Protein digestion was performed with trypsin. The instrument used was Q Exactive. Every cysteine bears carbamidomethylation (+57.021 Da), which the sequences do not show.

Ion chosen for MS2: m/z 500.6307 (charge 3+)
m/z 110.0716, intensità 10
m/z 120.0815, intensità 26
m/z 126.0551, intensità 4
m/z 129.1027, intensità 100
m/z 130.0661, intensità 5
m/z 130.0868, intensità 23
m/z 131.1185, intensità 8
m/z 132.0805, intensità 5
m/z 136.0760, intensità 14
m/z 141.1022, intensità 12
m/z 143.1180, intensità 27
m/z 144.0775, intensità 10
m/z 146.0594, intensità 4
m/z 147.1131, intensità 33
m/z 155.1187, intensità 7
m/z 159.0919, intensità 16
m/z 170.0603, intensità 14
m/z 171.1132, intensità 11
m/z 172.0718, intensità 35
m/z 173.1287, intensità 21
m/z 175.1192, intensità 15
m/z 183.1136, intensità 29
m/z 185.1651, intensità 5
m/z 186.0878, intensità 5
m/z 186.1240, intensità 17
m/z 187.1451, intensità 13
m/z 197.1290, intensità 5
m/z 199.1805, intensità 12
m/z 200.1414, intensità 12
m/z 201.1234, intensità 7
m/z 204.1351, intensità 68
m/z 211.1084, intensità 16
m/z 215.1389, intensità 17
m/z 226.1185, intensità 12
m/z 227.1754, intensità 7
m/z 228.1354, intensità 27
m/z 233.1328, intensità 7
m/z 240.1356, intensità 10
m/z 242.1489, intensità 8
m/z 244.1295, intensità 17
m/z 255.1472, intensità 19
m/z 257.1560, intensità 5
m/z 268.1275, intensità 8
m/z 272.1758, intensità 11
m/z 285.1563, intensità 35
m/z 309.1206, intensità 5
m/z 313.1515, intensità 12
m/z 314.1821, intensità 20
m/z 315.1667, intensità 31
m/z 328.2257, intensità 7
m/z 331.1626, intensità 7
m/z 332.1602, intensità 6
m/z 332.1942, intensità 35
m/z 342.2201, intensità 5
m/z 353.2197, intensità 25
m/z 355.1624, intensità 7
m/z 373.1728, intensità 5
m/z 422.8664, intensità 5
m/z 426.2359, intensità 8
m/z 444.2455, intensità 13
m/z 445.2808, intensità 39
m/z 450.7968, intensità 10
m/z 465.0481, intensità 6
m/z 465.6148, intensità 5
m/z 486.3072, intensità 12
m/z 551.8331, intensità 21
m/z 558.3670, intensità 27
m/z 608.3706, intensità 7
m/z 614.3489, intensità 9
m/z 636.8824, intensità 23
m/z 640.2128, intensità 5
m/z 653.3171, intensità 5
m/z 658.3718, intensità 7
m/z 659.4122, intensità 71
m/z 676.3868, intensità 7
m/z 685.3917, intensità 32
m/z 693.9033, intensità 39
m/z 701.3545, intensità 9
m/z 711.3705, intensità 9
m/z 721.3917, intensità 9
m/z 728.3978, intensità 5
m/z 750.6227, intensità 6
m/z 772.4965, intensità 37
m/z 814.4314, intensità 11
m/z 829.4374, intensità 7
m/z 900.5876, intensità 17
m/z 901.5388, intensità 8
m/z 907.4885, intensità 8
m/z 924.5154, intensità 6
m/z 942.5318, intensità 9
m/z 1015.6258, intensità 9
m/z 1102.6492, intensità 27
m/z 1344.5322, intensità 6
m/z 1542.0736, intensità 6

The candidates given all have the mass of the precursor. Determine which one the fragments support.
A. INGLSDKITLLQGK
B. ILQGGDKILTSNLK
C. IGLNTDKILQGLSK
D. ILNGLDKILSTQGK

Option A, INGLSDKITLLQGK. Matched b and y ions: 19 for A, 3 for B, 5 for C and 7 for D.

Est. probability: 99%
Annotated peaks: 129.1027 -> y1-H2O, 130.0868 -> y1-NH3, 143.1180 -> internal-GL-CO, 144.0775 -> internal-NG-CO, 147.1131 -> y1, 171.1132 -> internal-GL, 172.0718 -> internal-NG, 173.1287 -> internal-LS-CO, 183.1136 -> internal-LS-H2O, 186.0878 -> internal-QG, 186.1240 -> y2-H2O, 187.1451 -> internal-IT-CO, 197.1290 -> internal-IT-H2O, 199.1805 -> internal-LL-CO, 200.1414 -> a2, 201.1234 -> internal-LS, 204.1351 -> y2, 211.1084 -> b2-NH3, 215.1389 -> internal-IT, 227.1754 -> internal-LL, 228.1354 -> b2, 242.1489 -> internal-LQ, 244.1295 -> internal-DK, 268.1275 -> b3-NH3, 285.1563 -> b3, 313.1515 -> internal-SDK-H2O, 314.1821 -> y3-H2O, 315.1667 -> y3-NH3, 328.2257 -> internal-ITL, 331.1626 -> internal-SDK, 332.1942 -> y3, 373.1728 -> internal-GLSD, 444.2455 -> internal-LSDK, 445.2808 -> y4, 450.7968 -> y8++, 551.8331 -> y10++, 558.3670 -> y5, 608.3706 -> y11++, 636.8824 -> y12++, 659.4122 -> y6, 685.3917 -> y13-NH3++, 693.9033 -> y13++, 711.3705 -> b7-NH3, 728.3978 -> b7, 772.4965 -> y7, 900.5876 -> y8, 924.5154 -> b9-H2O, 942.5318 -> b9, 1015.6258 -> y9, 1102.6492 -> y10